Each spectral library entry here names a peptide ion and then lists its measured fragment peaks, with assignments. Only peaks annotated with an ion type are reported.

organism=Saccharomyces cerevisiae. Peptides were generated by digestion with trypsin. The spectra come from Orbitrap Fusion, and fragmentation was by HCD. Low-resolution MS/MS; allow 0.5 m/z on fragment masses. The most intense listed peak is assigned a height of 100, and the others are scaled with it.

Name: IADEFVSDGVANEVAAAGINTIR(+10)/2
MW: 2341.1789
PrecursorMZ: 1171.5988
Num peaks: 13
185.06 39 y(1) or b(2)
300.02 36 b(3)
399.13 27 y(3)
429.18 48 b(4)
576.23 29 b(5)
675.24 33 b(6)
683.36 71 y(6)
754.35 50 y(7)
755.35 27 y(7) 13C
825.43 50 y(8)
896.55 100 y(9)
897.60 27 y(9) 13C
995.59 37 y(10)
How sure: confident